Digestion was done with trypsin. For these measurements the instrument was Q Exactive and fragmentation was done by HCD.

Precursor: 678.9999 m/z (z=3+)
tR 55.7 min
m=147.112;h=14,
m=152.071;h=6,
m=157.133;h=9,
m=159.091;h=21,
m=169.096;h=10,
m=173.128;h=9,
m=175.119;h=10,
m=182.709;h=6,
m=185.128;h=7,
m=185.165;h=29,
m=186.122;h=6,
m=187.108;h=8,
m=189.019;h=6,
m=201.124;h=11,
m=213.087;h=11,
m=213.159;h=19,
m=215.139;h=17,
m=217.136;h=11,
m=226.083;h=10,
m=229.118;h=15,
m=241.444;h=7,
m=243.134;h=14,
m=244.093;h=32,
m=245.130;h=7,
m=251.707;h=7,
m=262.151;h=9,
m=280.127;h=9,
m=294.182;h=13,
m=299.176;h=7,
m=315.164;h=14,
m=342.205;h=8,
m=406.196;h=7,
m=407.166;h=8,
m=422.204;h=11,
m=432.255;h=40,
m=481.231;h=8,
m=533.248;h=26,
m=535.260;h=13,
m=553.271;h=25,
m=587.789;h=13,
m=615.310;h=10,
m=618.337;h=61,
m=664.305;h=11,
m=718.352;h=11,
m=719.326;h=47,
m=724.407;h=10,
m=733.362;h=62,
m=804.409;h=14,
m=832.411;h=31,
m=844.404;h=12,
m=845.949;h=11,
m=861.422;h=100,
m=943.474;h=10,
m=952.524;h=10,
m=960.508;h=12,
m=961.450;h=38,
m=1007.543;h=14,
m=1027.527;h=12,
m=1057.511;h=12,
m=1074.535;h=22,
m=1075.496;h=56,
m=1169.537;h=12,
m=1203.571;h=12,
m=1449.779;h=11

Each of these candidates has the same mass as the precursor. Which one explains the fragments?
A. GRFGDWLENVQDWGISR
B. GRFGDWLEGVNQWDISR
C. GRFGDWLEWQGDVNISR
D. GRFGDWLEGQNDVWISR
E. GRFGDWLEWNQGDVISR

Final answer: A, GRFGDWLENVQDWGISR.

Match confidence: near certain
Peak annotations: 159.09 W immonium; 173.13 int(IS-CO); 175.12 y_1; 201.12 int(IS); 215.14 int(LE-CO); 226.08 int(EN-H2O); 243.13 int(LE); 244.09 int(EN); 262.15 y_2; 432.26 y_4; 481.23 b_8^2; 533.25 b_5; 587.79 b_10^2; 618.34 y_5; 719.33 b_6; 733.36 y_6; 832.41 b_7; 844.40 y_7-NH3; 861.42 y_7; 943.47 y_8-NH3; 961.45 b_8; 1057.51 y_9-NH3; 1074.54 y_9; 1075.50 b_9; 1203.57 y_10